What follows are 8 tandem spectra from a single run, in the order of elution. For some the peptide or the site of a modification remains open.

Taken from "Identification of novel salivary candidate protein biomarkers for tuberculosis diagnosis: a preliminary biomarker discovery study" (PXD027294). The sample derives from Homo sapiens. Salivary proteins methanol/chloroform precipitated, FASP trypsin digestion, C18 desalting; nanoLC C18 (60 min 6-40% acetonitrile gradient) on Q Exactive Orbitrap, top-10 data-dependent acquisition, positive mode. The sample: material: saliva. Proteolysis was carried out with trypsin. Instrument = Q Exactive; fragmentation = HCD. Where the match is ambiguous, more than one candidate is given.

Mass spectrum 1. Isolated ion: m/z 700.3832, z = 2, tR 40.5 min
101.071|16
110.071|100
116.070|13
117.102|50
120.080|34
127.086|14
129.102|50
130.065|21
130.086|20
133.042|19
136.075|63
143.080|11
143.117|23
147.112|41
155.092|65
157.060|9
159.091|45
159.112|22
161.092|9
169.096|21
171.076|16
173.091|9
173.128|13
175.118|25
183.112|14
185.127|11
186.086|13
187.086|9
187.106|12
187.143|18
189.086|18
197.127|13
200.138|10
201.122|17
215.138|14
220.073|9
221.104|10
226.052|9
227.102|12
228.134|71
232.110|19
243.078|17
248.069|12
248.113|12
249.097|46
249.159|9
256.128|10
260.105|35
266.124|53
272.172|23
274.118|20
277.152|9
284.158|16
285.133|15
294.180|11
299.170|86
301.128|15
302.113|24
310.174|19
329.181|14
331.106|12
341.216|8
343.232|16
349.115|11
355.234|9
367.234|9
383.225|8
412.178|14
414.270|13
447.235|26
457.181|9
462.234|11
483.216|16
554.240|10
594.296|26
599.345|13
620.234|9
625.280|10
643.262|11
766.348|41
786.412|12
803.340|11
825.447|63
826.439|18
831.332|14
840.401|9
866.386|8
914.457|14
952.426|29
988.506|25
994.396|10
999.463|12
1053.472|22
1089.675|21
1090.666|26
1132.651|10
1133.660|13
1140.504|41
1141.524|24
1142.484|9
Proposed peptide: INALYPEGQAPVK
Assignment confidence: 0.99
Calculated monoisotopic mass: 1398.7507 Da
Protein match: Transgelin-2 (TAGLN2, P37802)
Termini: one end was not made by the enzyme
Annotation: imm(Q) at 101.07; y1-H2O at 129.10; y1-NH3 at 130.09; imm(Y) at 136.08; y1 at 147.11; a2 at 200.14; b2 at 228.13; b3 at 299.17; y3 at 343.23; int(PEGQ) at 412.18; y4 at 414.27; int(NALY) at 462.23; int(PEGQA) at 483.22; y6 at 599.35; y8 at 825.45; y9 at 988.51

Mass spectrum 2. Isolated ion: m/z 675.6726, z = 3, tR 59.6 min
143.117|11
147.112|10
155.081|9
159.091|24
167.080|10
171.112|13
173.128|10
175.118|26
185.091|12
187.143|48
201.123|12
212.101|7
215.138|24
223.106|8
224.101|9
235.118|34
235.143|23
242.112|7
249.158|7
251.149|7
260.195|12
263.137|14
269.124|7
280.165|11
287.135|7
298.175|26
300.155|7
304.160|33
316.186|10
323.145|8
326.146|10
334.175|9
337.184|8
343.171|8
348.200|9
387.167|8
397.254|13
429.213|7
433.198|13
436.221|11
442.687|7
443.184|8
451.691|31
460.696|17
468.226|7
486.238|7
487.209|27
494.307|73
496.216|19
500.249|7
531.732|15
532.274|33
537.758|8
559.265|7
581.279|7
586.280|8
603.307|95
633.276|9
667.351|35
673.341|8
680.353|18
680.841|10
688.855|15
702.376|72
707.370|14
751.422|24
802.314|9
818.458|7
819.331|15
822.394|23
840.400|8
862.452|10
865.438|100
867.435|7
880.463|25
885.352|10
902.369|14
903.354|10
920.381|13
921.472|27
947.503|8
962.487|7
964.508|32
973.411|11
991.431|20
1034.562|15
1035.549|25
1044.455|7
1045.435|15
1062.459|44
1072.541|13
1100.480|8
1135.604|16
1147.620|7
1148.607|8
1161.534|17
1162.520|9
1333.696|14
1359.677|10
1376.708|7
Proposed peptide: YGPSLMPGGNK(carb)EAWPHIK
Assignment confidence: 0.35
Annotation: y1 at 147.11; imm(W) at 159.09; int(PGG) at 212.10; int(GPS-H2O) at 224.10; int(GPS) at 242.11; y2 at 260.20; int(PSL-H2O) at 280.17; int(PSL) at 298.18; int(PGGN) at 326.15; int(GNK(carb)) at 343.17; int(PHI) at 348.20; b4-H2O at 387.17; y3 at 397.25; int(PSLM) at 429.21; y4 at 494.31; b5-H2O at 500.25; y10-NH3 2+ at 603.31; y12 2+ at 688.86; y6 at 751.42; y7-H2O at 862.45; y7 at 880.46; y12-NH3 at 1359.68; y12 at 1376.71

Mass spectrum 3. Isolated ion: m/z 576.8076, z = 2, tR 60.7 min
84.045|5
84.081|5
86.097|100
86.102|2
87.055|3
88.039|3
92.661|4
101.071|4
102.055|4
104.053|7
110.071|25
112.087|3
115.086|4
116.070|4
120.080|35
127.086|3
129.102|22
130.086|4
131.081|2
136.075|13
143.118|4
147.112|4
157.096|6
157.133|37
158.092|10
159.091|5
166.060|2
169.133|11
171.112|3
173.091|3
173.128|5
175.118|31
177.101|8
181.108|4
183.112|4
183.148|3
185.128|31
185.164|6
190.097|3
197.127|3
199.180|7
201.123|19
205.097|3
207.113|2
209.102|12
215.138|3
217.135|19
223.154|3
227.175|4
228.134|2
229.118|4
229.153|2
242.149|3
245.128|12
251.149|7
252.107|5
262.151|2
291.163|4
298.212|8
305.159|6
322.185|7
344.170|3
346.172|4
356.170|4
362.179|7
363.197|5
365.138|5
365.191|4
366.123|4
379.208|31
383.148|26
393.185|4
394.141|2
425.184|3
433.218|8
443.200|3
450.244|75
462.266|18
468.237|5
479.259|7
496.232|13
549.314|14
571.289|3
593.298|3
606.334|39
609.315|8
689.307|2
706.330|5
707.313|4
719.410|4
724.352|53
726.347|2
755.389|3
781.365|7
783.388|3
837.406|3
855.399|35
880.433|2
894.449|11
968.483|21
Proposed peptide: AIIMFDVTSR
Assignment confidence: 0.99
Calculated monoisotopic mass: 1151.6009 Da
Protein match: GTP-binding nuclear protein Ran (RAN, P62826)
Termini: one end was not made by the enzyme
Annotation: imm(L/I) at 86.10; imm(D) at 88.04; imm(M) at 104.05; imm(R-NH3) at 112.09; imm(F) at 120.08; a2 at 157.13; y1-NH3 at 158.09; int(VT-CO) at 173.13; y1 at 175.12; int(VT-H2O) at 183.11; b2 at 185.13; int(II-CO) at 199.18; int(VT) at 201.12; int(II) at 227.18; y2 at 262.15; b3 at 298.21; y3-NH3 at 346.17; y3 at 363.20; int(MFD) at 394.14; y4 at 462.27; y7 at 855.40; y8 at 968.48

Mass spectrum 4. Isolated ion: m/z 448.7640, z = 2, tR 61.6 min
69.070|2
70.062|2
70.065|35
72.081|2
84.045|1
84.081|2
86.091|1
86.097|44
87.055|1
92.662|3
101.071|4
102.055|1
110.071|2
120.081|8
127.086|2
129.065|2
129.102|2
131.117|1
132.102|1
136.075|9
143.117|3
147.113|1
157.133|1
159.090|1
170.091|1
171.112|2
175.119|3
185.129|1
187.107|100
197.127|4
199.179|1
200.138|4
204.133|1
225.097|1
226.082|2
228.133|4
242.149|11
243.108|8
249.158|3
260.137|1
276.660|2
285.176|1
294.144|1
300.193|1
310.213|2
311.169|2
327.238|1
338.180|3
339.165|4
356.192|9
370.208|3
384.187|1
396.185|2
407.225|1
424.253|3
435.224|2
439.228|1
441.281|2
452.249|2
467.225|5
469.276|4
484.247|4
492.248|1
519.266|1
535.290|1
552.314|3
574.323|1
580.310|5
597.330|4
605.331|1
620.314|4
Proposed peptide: GALQNIIPA
Assignment confidence: 0.98
Calculated monoisotopic mass: 895.5127 Da
Protein match: Glyceraldehyde-3-phosphate dehydrogenase (GAPDH, P04406)
Termini: one end was not made by the enzyme
Annotation: imm(P) at 70.07; imm(Q-NH3) at 84.05; imm(L/I) at 86.10; imm(N) at 87.06; a2 at 101.07; b2 at 129.07; int(AL-CO) at 157.13; int(AL) at 185.13; y2 at 187.11; int(NI-CO) at 200.14; int(NI) at 228.13; b3 at 242.15; int(QN) at 243.11; y3 at 300.19; int(LQN) at 356.19; b4 at 370.21; b5-NH3 at 467.23; int(LQNI) at 469.28; b5 at 484.25; b6-NH3 at 580.31; b6 at 597.33

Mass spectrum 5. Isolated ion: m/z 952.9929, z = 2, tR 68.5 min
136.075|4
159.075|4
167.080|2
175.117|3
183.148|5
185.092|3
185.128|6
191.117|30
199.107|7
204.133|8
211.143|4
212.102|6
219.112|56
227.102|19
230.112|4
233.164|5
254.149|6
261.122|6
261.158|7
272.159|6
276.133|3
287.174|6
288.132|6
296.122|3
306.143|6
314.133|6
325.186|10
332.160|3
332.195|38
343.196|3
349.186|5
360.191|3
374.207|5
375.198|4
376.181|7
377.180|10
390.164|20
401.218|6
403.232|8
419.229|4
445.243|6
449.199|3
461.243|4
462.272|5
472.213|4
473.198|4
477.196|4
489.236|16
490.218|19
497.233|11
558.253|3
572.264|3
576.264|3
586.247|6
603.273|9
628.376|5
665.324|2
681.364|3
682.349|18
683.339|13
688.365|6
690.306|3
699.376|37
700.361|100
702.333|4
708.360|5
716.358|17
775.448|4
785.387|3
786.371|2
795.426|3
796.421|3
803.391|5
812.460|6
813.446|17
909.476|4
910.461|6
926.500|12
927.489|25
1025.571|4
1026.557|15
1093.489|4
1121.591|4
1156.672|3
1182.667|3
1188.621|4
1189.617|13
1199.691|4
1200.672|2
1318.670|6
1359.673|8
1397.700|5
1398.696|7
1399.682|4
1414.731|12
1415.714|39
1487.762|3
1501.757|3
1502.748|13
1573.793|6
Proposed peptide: AFLASPEYVNLPINGN(deam)GK
Assignment confidence: 0.50
Other candidates: AFLASPEYVNLPIN(deam)GNGK 0.40; AFLASPEYVN(deam)LPINGNGK 0.05
Protein match: Glutathione S-transferase P (GSTP1, P09211)
Annotation, taking the likeliest candidate: imm(Y) at 136.08; int(AS) at 159.08; int(SP-H2O) at 167.08; int(LP-CO) at 183.15; int(SP) at 185.09; int(LA) at 185.13; a2 at 191.12; int(PE-CO) at 199.11; y2 at 204.13; int(LP) at 211.14; b2 at 219.11; int(PE) at 227.10; int(FL-CO) at 233.16; int(LAS-H2O) at 254.15; int(FL) at 261.16; int(LAS) at 272.16; int(SPE-H2O) at 296.12; int(SPE) at 314.13; int(NLP) at 325.19; b3 at 332.20; y4 at 376.18; int(YVN) at 377.18; int(PEY) at 390.16; b4 at 403.23; int(FLAS) at 419.23; y5-NH3 at 473.20; int(SPEY) at 477.20; int(PEYV) at 489.24; y5 at 490.22; int(PINGN(deam)) at 497.23; int(PEYVN) at 603.27; y7-NH3 at 683.34; a7 at 688.37; y7 at 700.36; y13 2+ at 708.36; b7 at 716.36; y8-NH3 at 796.42; y8 at 813.45; y9-NH3 at 910.46; y9 at 927.49; y10 at 1026.56; y11 at 1189.62; y12 at 1318.67; y13-H2O at 1397.70; y13-NH3 at 1398.70; y13 at 1415.71; y14 at 1502.75; y15 at 1573.79

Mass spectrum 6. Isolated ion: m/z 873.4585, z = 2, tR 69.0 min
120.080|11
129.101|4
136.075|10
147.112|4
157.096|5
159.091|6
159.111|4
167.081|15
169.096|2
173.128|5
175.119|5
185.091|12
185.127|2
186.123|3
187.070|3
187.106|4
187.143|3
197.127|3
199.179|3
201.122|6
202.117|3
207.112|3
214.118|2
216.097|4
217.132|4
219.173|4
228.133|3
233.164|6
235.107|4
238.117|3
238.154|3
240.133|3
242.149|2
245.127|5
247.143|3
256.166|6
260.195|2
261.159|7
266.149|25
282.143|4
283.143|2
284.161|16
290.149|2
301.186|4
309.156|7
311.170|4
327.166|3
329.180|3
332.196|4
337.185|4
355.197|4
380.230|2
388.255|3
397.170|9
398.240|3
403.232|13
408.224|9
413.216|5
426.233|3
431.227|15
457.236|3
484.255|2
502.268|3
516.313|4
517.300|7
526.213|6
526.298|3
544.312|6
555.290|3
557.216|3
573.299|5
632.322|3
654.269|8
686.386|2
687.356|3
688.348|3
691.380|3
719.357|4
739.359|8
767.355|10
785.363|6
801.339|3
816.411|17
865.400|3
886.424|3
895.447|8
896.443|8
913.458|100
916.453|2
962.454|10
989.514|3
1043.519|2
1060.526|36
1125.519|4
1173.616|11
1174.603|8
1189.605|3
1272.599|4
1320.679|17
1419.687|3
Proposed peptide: AAPSVFIFPPSDEQLK
Assignment confidence: 0.99
Calculated monoisotopic mass: 1744.9036 Da
Termini: one end was not made by the enzyme
Annotation: imm(F) at 120.08; y1-H2O at 129.10; y1 at 147.11; int(PS-CO) at 157.10; int(SV-CO) at 159.11; int(PS-H2O) at 167.08; int(AP) at 169.10; int(PS) at 185.09; int(SV) at 187.11; int(FP-CO) at 217.13; int(FI-CO) at 233.16; b3 at 240.13; int(QL) at 242.15; int(FP) at 245.13; int(VF) at 247.14; y2 at 260.20; int(FI) at 261.16; int(PSV-H2O) at 266.15; int(PPS) at 282.14; int(PSV) at 284.16; b4-H2O at 309.16; b4 at 327.17; int(APSV) at 355.20; y3 at 388.26; int(PPSD) at 397.17; a5 at 398.24; b5-H2O at 408.22; b5 at 426.23; int(PSVF) at 431.23; y8 2+ at 457.24; y4 at 517.30; int(PPSDE) at 526.21; int(PSVFI) at 544.31; b6-H2O at 555.29; int(PSDEQ) at 557.22; b6 at 573.30; y5 at 632.32; int(PPSDEQ) at 654.27; b7 at 686.39; int(PSVFIF) at 691.38; y6 at 719.36; y7 at 816.41; y8-H2O at 895.45; y8-NH3 at 896.44; y8 at 913.46; y9 at 1060.53; y10 at 1173.62; y11 at 1320.68

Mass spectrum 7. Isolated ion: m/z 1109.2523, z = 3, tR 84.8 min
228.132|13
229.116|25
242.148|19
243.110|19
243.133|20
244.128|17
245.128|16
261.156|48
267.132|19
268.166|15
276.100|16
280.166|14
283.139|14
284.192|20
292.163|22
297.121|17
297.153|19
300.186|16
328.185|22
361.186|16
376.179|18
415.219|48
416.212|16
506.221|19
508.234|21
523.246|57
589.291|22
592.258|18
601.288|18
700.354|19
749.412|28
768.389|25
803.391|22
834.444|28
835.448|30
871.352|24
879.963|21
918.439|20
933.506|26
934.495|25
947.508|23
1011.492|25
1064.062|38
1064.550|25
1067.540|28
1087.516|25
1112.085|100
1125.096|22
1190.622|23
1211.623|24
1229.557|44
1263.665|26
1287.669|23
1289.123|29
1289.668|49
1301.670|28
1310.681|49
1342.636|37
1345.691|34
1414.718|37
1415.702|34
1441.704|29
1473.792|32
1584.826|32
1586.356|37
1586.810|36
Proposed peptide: SIVDYKPN(deam)LDLLEQQHQLIQEALIFDNK
Assignment confidence: 0.70
Other candidates: SIVDYKPNLDLLEQQ(deam)HQLIQEALIFDNK 0.05; SIVDYKPNLDLLEQQHQ(deam)LIQEALIFDNK 0.05; SIVDYKPNLDLLEQ(deam)QHQLIQEALIFDNK 0.05
Protein match: Alpha-actinin-4 (ACTN4, O43707)
Annotation, taking the likeliest candidate: y2-NH3 at 244.13; y2 at 261.16; b3 at 300.19; int(IVD) at 328.19; y3 at 376.18; b4 at 415.22; y4-NH3 at 506.22; y4 at 523.25; y6 at 749.41; b8 at 918.44; b19 2+ at 1125.10; y10 at 1190.62; y22-H2O 2+ at 1301.67; y22 2+ at 1310.68; b23 2+ at 1345.69; y12-NH3 at 1414.72

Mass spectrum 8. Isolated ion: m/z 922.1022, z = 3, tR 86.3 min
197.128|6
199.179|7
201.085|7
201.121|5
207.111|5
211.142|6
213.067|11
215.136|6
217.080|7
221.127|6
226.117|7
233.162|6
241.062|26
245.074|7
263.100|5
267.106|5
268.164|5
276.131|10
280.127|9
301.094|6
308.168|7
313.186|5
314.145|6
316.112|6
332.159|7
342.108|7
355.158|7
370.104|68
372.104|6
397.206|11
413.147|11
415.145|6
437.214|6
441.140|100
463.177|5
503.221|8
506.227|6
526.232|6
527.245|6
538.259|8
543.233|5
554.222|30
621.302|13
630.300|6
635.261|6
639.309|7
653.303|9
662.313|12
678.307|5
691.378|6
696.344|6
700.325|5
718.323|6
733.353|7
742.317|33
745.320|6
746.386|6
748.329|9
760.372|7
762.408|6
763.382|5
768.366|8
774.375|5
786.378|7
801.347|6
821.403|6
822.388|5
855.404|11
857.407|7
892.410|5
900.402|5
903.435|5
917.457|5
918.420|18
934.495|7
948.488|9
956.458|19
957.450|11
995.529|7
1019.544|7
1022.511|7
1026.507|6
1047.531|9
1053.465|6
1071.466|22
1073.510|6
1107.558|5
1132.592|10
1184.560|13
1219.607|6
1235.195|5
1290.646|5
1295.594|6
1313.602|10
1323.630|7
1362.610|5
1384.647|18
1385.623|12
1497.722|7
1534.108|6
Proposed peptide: AC(cam)SLAKTAFDEAIAELDTLSEESYK isolated at M+2
Assignment confidence: 0.90
Calculated monoisotopic mass: 2761.3004 Da
Protein match: 14-3-3 protein zeta/delta (YWHAZ, P63104)
Annotation: b3-H2O at 301.09; y3 at 397.21; b5 at 503.22; y9-H2O 2+ at 527.25; y6 at 742.32; b8-NH3 at 786.38; y7 at 855.40; y8 at 956.46; y9-H2O at 1053.47; y9 at 1071.47; y10 at 1184.56; y11-H2O at 1295.59; y11 at 1313.60; y12 at 1384.65; y13 at 1497.72